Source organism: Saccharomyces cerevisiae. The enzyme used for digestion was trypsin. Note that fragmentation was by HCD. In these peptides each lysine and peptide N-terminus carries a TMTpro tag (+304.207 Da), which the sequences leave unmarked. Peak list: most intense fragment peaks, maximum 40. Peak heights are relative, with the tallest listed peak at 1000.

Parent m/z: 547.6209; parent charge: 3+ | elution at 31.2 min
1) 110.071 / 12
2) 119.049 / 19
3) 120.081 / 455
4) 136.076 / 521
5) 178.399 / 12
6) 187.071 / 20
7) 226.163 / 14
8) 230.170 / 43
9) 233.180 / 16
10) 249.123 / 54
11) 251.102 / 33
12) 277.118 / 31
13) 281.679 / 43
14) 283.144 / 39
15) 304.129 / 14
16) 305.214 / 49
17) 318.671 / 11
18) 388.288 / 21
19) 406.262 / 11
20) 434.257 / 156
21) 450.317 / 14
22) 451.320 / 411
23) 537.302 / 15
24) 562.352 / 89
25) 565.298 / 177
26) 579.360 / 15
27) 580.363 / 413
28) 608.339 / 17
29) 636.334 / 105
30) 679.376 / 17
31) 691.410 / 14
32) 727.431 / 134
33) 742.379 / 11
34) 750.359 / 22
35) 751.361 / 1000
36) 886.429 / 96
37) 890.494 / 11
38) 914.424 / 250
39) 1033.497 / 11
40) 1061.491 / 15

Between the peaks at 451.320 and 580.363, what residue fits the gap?
The gap equals 129.043 and corresponds to glutamate (E), which has a residue mass of 129.043.

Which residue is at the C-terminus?
Lysine, K.

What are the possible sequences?
EMADYFEK 99%

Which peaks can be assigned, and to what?
120.081: immonium F
136.076: immonium Y
187.071: int. AD
226.163: y1++
249.123: int. FE-CO
277.118: int. FE
281.679: y2-H2O++
305.214: cleaved tag
406.262: a1+
434.257: b1+
451.320: y1+
537.302: a2+
562.352: y2-H2O+
565.298: b2+
580.363: y2+
608.339: a3+
636.334: b3+
727.431: y3+
751.361: b4+
886.429: a5+
890.494: y4+
914.424: b5+
1033.497: a6+
1061.491: b6+

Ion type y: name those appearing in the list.
y1, y2, y3 and y4.

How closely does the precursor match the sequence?
The computed m/z is 547.6210; the error is therefore -0.3 ppm.

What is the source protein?
RNA annealing protein YRA1 (YRA1, Q12159), residues 218 to 225.